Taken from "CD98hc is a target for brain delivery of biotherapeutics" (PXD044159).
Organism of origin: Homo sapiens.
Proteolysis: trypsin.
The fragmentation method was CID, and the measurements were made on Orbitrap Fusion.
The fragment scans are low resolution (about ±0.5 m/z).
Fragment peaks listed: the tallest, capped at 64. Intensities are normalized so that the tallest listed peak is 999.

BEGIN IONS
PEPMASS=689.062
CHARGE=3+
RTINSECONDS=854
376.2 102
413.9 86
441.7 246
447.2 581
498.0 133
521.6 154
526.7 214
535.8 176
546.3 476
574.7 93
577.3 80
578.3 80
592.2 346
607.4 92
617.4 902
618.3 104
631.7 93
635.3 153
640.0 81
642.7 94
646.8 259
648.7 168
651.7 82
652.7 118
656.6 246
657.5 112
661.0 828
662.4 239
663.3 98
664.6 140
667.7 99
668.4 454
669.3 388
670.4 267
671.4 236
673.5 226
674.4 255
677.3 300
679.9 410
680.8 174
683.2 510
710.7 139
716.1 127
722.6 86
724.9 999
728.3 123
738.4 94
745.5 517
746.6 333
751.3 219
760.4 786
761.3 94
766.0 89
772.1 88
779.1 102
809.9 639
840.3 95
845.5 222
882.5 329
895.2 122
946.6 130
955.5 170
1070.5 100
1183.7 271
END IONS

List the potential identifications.
(+229.16)-RGSNTTSHLHQAVAK(+229.16)
Confidence: 99%
Runners-up: nothing close

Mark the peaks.
y1	376.2
y2	447.2
y3	546.3
y4	617.4
y5	745.5
y6	882.5
y6(2+)	441.7
b8	1070.5
b8(2+)	535.8
b9	1183.7
b9(2+)	592.2
b11(2+)	724.9
b12(2+)	760.4
b13(2+)	809.9
b14(2+)	845.5
b8-H2O(2+)	526.7
y10(2+) or b10(2+)	661.0
precursor-H2O(3+)	683.2
y4 iso1	618.3

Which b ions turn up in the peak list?
b8, b9, b11, b12, b13 and b14.

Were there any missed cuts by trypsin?
The count is 1, after R1.

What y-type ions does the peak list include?
y1, y2, y3, y4, y5 and y6.